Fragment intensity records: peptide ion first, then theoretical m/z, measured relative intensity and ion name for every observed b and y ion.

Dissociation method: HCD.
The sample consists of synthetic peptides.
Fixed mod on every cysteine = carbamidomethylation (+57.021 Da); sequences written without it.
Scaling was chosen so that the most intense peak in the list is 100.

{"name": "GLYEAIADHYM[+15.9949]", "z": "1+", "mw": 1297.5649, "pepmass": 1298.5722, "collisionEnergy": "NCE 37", "masses": [534.256, 463.219, 334.176, 329.117, 466.175, 970.463, 166.053, 647.340, 652.240, 581.202, 171.113, 833.404, 1133.526, 718.377], "heights": [100, 74, 73, 63, 60, 42, 26, 24, 17, 15, 15, 11, 10, 8], "annotation": ["b5", "b4", "b3", "y2", "y3", "b9", "y1", "b6", "y5", "y4", "b2", "b8", "b10", "b7"]}

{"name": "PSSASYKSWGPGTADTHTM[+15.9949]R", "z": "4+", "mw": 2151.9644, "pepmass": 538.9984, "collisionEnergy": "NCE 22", "masses": [331.158, 656.967, 685.978, 746.839, 580.262, 551.751, 185.092, 604.277, 716.817, 627.956, 478.214, 575.267, 673.301, 423.202, 497.735, 368.170, 520.912, 721.352, 593.257, 280.634, 689.325, 560.261, 404.695, 361.179, 424.190, 503.225, 577.597, 322.154, 430.193, 343.161, 474.714, 272.124, 611.280, 526.246, 776.336, 387.177, 1051.484, 388.671, 175.119], "heights": [100, 83, 78, 49, 41, 37, 28, 22, 18, 13, 12, 10, 9, 9, 9, 9, 9, 9, 7, 7, 7, 6, 6, 6, 6, 6, 6, 5, 5, 5, 5, 4, 4, 3, 3, 3, 3, 2, 2], "annotation": ["y5 2+", "y18 3+", "y19 3+", "b15 2+", "y11 2+", "y10 2+", "b2", "y16 3+", "y13 2+", "y17 3+", "y13 3+", "y15 3+", "y12 2+", "y3", "b9 2+", "y10 3+", "y14 3+", "b7", "b6", "y4 2+", "b14 2+", "y4", "b8 2+", "b7 2+", "y7 2+", "y9 2+", "b17 3+", "y2", "b5", "b4", "y8 2+", "b3", "b18 3+", "b10 2+", "y6", "y11 3+", "b10", "y6 2+", "y1"]}

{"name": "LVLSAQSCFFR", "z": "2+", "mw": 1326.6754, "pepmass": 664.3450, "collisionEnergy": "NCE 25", "masses": [1002.446, 1115.530, 558.269, 213.160, 844.377, 915.414, 716.318, 326.244, 629.286, 413.276, 607.803, 612.372, 322.187, 458.211, 469.256, 175.119, 501.727, 484.313, 699.404, 1214.599, 422.692, 1153.571, 859.434], "heights": [100, 96, 94, 85, 46, 43, 40, 23, 13, 11, 8, 8, 8, 8, 7, 7, 6, 5, 2, 2, 1, 1, 1], "annotation": ["y8", "y9", "y9 2+", "b2", "y6", "y7", "y5", "b3", "y4", "b4", "y10 2+", "b6", "y2", "y7 2+", "y3", "y1", "y8 2+", "b5", "b7", "y10", "y6 2+", "b10", "b8"]}

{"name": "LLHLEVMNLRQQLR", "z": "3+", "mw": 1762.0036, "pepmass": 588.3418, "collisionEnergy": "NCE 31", "masses": [700.396, 643.854, 768.925, 364.234, 579.332, 175.119, 825.467, 227.175, 529.798, 544.320, 477.318, 705.429], "heights": [100, 53, 52, 25, 14, 7, 5, 4, 4, 2, 1, 1], "annotation": ["y11 2+", "y10 2+", "y12 2+", "b3", "y9 2+", "y1", "y13 2+", "b2", "y8 2+", "y4", "b4", "b6"]}

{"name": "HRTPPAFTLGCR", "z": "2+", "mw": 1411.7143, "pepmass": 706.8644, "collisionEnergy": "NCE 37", "masses": [1018.514, 1119.562, 175.119, 294.167, 921.461, 638.335, 395.215, 509.761, 330.682, 619.809, 454.741], "heights": [100, 65, 63, 59, 30, 15, 14, 12, 10, 10, 10], "annotation": ["y9", "y10", "y1", "b2", "y8", "y11 2+", "b3", "y9 2+", "b6 2+", "b11 2+", "b8 2+"]}

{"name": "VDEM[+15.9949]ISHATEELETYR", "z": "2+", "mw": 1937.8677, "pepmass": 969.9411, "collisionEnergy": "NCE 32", "masses": [1335.618, 1111.527, 1040.490, 1248.585, 491.181, 344.145, 810.399, 668.312, 439.230, 624.796, 681.357, 175.119, 939.442, 1448.702, 568.273, 724.854, 798.372, 338.182, 920.407, 215.103, 862.893, 801.354, 604.265, 828.356], "heights": [100, 97, 70, 65, 34, 24, 24, 23, 23, 21, 20, 19, 19, 14, 12, 10, 10, 10, 9, 9, 9, 7, 7, 7], "annotation": ["y11", "y9", "y8", "y10", "b4", "b3", "y6", "y11 2+", "y3", "y10 2+", "y5", "y1", "y7", "y12", "y4", "y12 2+", "y13 2+", "y2", "y15 2+", "b2", "y14 2+", "b14 2+", "b5", "b7"]}

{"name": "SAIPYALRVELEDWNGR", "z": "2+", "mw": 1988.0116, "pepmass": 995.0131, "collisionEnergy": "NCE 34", "masses": [532.263, 1457.750, 1457.763, 859.436, 647.290, 175.119, 889.416, 1117.527, 1342.737, 1100.610, 1018.459, 159.076, 272.160, 872.499, 232.140, 729.378, 729.385, 346.183, 915.979], "heights": [100, 50, 50, 16, 16, 16, 13, 12, 8, 8, 8, 7, 7, 5, 5, 4, 4, 4, 3], "annotation": ["y4", "y12", "b13", "y14 2+", "y5", "y1", "y7", "y9", "b12", "b10", "y8", "b2", "b3", "b8", "y2", "y12 2+", "b13 2+", "y3", "y15 2+"]}

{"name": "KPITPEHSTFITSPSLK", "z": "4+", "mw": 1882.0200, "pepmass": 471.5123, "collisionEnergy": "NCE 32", "masses": [444.282, 632.361, 569.798, 531.314, 496.264, 222.644, 347.229, 445.740, 260.197, 402.224, 147.113, 626.340, 440.287, 666.382, 266.160, 339.239, 803.441, 226.155, 1138.589, 991.521, 745.445, 316.684, 676.864, 890.473, 579.645, 451.578, 553.298], "heights": [100, 71, 60, 50, 48, 25, 21, 21, 16, 15, 14, 13, 7, 7, 6, 6, 6, 5, 3, 3, 3, 2, 2, 2, 1, 1, 1], "annotation": ["y4", "y6", "b10 2+", "y5", "b9 2+", "y4 2+", "y3", "b8 2+", "y2", "b7 2+", "y1", "b11 2+", "b4", "b6", "y5 2+", "b3", "b7", "b2", "b10", "b9", "y7", "y6 2+", "b12 2+", "b8", "b16 3+", "b12 3+", "y15 3+"]}

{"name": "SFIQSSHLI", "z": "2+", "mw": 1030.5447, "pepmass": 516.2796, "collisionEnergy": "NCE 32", "masses": [235.108, 797.452, 556.309, 684.367, 132.102, 382.245, 469.277, 348.192, 399.229, 245.186, 342.687], "heights": [100, 64, 58, 55, 28, 27, 16, 11, 9, 5, 4], "annotation": ["b2", "y7", "y5", "y6", "y1", "y3", "y4", "b3", "y7 2+", "y2", "y6 2+"]}

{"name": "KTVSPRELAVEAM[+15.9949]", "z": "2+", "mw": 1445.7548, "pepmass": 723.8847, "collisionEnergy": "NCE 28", "masses": [166.053, 237.090, 641.362, 605.843, 1081.636, 1210.679, 982.568, 1281.716, 541.322, 1118.551, 366.133, 1031.519, 1217.620, 1318.667, 491.788, 465.201, 911.531, 230.150, 416.250, 329.218, 536.238, 798.447], "heights": [100, 94, 81, 77, 67, 59, 29, 26, 25, 24, 23, 23, 17, 16, 12, 12, 12, 12, 8, 8, 4, 4], "annotation": ["y1", "y2", "b12 2+", "b11 2+", "b10", "b11", "b9", "b12", "b10 2+", "y10", "y3", "y9", "y11", "y12", "b9 2+", "y4", "b8", "b2", "b4", "b3", "y5", "b7"]}

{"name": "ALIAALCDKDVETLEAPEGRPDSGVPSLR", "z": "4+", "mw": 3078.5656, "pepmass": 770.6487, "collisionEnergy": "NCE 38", "masses": [683.857, 719.376, 783.897, 185.128, 715.410, 570.810, 298.213, 175.119, 840.439, 890.963, 927.489, 472.288, 440.287, 369.250, 1071.550, 955.484, 1062.532, 456.241, 1005.019, 1170.619, 635.331, 553.371, 1126.579, 904.448, 1299.661, 928.127, 288.203, 628.378, 1264.108, 1184.093, 358.208, 880.769, 236.648, 751.389, 464.248, 1400.709, 536.279, 837.079, 713.401, 757.400, 1140.612], "heights": [100, 68, 65, 55, 40, 36, 28, 28, 22, 21, 21, 20, 18, 17, 15, 14, 10, 9, 8, 8, 7, 6, 5, 5, 4, 4, 4, 4, 3, 3, 3, 3, 3, 3, 3, 2, 2, 2, 2, 2, 2], "annotation": ["y13 2+", "y14 2+", "y15 2+", "b2", "y7", "y11 2+", "b3", "y1", "y16 2+", "y17 2+", "y9", "y4", "b5", "b4", "b10", "y18 2+", "y20 2+", "y13 3+", "y19 2+", "b11", "y12 2+", "b6", "y21 2+", "y25 3+", "b12", "y26 3+", "y2", "y6", "y23 2+", "y22 2+", "y7 2+", "y24 3+", "y4 2+", "y21 3+", "y9 2+", "b13", "b10 2+", "b24 3+", "b7", "b14 2+", "y11"]}

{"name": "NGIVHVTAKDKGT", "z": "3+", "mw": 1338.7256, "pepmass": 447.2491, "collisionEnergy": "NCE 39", "masses": [478.762, 720.389, 172.072, 819.457, 305.182, 420.209, 548.304, 120.066, 619.341, 285.156, 528.296, 721.399, 410.232, 360.698, 620.352, 956.516, 177.087, 613.349], "heights": [100, 95, 87, 68, 62, 54, 51, 47, 44, 31, 30, 28, 24, 17, 12, 10, 9, 4], "annotation": ["y9 2+", "y7", "b2", "y8", "y3", "y4", "y5", "y1", "y6", "b3", "y10 2+", "b7", "y8 2+", "y7 2+", "b6", "y9", "y2", "y12 2+"]}

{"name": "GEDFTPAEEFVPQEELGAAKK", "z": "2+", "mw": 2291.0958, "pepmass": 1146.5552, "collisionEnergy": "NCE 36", "masses": [1070.584, 302.098, 474.303, 187.071, 587.388, 1169.652, 716.430, 550.214, 275.208, 1742.896, 845.473, 1316.721, 346.245, 1445.763, 417.282, 449.167, 973.531, 147.113, 1574.806, 535.796, 1645.843, 976.389, 718.304, 847.347], "heights": [100, 39, 20, 16, 16, 12, 9, 9, 7, 7, 7, 6, 6, 5, 5, 4, 2, 2, 2, 2, 1, 1, 1, 1], "annotation": ["y10", "b3", "y5", "b2", "y6", "y11", "y7", "b5", "y2", "y16", "y8", "y12", "y3", "y13", "y4", "b4", "y9", "y1", "y14", "y10 2+", "y15", "b9", "b7", "b8"]}

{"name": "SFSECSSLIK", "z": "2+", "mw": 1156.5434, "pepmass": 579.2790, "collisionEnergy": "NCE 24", "masses": [923.450, 235.108, 707.376, 836.418, 462.229, 147.113, 547.345, 322.140, 535.763, 260.197, 460.313, 451.182, 1011.445, 898.361, 373.281, 354.191, 611.213, 418.713, 1070.519, 698.245, 785.277], "heights": [100, 40, 22, 14, 13, 9, 7, 7, 6, 4, 3, 2, 2, 2, 1, 1, 1, 1, 1, 1, 1], "annotation": ["y8", "b2", "y6", "y7", "y8 2+", "y1", "y5", "b3", "y9 2+", "y2", "y4", "b4", "b9", "b8", "y3", "y6 2+", "b5", "y7 2+", "y9", "b6", "b7"]}